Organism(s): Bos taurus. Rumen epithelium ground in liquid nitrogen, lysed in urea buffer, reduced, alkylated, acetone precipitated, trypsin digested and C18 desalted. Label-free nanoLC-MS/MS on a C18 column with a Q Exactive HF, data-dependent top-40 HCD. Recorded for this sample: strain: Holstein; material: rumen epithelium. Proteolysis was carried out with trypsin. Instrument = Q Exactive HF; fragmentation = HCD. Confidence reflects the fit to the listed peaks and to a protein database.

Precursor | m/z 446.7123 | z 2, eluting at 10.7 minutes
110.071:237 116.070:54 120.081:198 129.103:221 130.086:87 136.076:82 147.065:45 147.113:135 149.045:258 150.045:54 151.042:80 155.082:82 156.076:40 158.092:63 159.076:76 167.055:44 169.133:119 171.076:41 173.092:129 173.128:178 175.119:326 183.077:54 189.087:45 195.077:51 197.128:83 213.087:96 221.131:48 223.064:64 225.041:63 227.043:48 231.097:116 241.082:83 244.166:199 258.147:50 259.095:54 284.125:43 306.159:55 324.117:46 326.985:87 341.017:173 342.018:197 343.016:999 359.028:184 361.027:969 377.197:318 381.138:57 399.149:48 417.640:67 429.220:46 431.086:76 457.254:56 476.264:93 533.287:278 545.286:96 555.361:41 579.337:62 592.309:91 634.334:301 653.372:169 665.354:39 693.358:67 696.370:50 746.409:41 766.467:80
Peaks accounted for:
- y1, 175.119
- y2, 306.159
- y3, 377.197
- y4, 476.264
- y5, 533.287
- y6, 634.334
- b2, 259.095
- y1-NH3, 158.092
- b2-H2O, 241.082
- b4-H2O, 399.149
- a2, 231.097
- internal TGV, 258.147
Best match: EETGVAMR (99%)
Precursor error: -2.2 ppm
Explained intensity: 21%
Backbone bonds with an ion: 6 of 7
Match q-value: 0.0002
Protein match: Protein-glutamine gamma-glutamyltransferase 2 (TGM2, P51176)
Protein's organism: Bos taurus
Neutral mass: 891.410 Da